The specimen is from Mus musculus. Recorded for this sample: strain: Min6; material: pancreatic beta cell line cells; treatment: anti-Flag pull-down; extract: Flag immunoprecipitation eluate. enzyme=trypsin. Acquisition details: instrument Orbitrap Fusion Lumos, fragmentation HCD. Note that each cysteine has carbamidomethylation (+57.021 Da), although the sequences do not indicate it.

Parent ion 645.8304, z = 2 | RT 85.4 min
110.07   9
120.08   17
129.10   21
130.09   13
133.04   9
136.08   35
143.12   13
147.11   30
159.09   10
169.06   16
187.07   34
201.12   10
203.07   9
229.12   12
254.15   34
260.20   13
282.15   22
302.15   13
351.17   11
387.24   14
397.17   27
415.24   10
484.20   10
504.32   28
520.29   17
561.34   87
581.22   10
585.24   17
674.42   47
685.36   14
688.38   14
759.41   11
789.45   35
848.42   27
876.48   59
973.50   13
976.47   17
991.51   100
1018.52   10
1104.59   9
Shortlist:
1. EGIDSDIGPFIK: confident
Error: -3.2 ppm | Explained intensity: 70% | Bonds covered: 9 of 11 | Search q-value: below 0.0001 | Species: Mus musculus | Order not fixed by the main ion series: E1-G2, P9-F10
Interpreted peaks: y1 (147.11), y2 (260.20), y4 (504.32), y5 (561.34), y6 (674.42), y7 (789.45), y8 (876.48), y9 (991.51), y10 (1104.59), b2 (187.07), y1-H2O (129.10), y1-NH3 (130.09), y9-H2O (973.50), b2-H2O (169.06), b3-H2O (282.15), b4-H2O (397.17), b5-H2O (484.20), int(ID-CO) (201.12), int(DS) (203.07), int(ID) (229.12), int(GPF) (302.15), int(IGPF) (415.24), imm(F) (120.08)